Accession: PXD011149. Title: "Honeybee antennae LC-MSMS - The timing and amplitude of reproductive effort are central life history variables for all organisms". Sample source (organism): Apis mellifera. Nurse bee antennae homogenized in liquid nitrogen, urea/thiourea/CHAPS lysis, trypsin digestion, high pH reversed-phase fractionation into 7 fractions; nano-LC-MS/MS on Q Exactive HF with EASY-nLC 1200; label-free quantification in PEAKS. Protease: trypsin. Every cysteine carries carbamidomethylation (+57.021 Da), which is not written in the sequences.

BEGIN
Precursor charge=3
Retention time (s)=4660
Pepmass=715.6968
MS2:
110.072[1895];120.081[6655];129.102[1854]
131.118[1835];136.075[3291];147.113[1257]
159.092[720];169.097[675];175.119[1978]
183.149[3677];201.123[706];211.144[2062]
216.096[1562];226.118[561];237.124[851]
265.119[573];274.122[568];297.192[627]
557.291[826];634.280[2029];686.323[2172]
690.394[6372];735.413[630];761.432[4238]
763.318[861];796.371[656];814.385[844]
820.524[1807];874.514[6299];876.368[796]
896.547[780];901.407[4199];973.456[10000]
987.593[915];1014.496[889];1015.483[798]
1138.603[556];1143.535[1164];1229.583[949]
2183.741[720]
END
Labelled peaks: 120.081 immonium F, 901.407 y7, 136.075 immonium Y, 686.323 y5, 175.119 y1, 1229.583 y10, 1014.496 y8, 814.385 y6, 796.371 y6-H2O
Best hit: FANSLVGVQSQLSQFSNYR [90%]
Modifications: none
Formula: C95H145N27O30
Precursor mass error: +1.6 ppm
Cleavages seen: 6 of 18
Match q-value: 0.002
Neutral mass: 2144.069 Da
Residues whose order the peaks leave open: F1-Q9, S10-Q11, F15-Y18